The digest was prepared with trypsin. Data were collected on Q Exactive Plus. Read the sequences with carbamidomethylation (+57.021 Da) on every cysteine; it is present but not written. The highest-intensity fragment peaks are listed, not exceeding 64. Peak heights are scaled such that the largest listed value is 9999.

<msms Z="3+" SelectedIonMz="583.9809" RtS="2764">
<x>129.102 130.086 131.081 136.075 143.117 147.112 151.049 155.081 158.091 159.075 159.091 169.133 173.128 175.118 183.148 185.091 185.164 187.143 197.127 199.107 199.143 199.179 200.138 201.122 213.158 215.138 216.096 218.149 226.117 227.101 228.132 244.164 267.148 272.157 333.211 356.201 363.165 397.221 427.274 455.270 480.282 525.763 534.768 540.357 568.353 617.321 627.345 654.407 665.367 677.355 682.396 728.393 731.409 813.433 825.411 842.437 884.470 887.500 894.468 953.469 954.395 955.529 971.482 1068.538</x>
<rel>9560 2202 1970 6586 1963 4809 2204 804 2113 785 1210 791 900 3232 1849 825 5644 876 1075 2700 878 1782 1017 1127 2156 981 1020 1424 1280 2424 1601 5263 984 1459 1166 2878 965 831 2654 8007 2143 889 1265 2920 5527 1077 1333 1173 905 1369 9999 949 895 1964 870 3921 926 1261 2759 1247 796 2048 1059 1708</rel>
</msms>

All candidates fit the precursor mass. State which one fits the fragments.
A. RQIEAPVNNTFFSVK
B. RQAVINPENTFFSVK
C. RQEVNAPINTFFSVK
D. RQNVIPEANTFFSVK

Answer: B
b and y ions with a match: 6 for A, 13 for B, 7 for C and 6 for D.

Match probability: 0.99
Peak annotations:
ion	m/z
y1-H2O	129.102
y1-NH3	130.086
y1	147.112
y3	333.211
b3	356.201
int NTF	363.165
a4	427.274
b4	455.270
y4	480.282
y9-H2O(2+)	525.763
y9(2+)	534.768
a5	540.357
b5	568.353
y5	627.345
b6-NH3	665.367
b6	682.396
y6	728.393
y7-NH3	825.411
y7	842.437
y8-H2O	953.469
y8	971.482
y9	1068.538